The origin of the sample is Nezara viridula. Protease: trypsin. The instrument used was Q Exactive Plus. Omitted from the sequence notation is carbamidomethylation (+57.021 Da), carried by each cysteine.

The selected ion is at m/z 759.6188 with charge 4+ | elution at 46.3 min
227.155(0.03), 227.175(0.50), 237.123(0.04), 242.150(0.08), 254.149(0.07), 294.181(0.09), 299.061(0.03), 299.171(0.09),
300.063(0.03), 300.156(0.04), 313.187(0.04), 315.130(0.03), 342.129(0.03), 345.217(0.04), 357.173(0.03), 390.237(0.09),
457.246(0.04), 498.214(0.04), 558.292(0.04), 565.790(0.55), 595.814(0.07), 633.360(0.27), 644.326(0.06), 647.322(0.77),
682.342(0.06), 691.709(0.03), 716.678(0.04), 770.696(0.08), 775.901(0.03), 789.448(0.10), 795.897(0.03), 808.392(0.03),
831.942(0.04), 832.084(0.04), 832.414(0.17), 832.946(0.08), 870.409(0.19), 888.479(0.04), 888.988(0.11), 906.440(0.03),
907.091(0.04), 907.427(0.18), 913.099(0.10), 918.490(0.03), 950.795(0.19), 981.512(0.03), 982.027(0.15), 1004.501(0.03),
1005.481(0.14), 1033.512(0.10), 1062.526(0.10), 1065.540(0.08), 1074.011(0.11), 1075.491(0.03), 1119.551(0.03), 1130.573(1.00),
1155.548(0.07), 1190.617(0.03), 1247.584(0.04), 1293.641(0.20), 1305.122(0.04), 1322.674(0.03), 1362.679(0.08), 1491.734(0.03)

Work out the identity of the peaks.
950.795 [y24+++] | 870.409 [y22+++] | 1005.481 [y17++] | 1074.011 [y18++] | 1062.526 [y8] | 913.099 [y23+++] | 299.171 [b3] | 294.181 [y2] | 1362.679 [y11] | 770.696 [y19+++] | 242.150 [internal AAV] | 1155.548 [y19++] | 595.814 [y9++] | 644.326 [y10-H2O++] | 558.292 [y4] | 300.156 [internal DAL] | 457.246 [y3] | 832.084 [y21+++] | 1305.122 [y22++] | 795.897 [y13++] | 808.392 [y20+++] | 315.130 [internal QDA] | 1190.617 [y9]

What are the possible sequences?
GQLQDALYHYNAAVEGDKNNYLTYFK
Probability: 0.99
Further peaks fit a co-eluting peptide: ILYPDEGVPEFLK (2+), giving 227.175 [b2] | 390.237 [b3] | 633.360 [y5] | 789.448 [y7] | 918.490 [y8] | 1130.573 [y10] | 1293.641 [y11]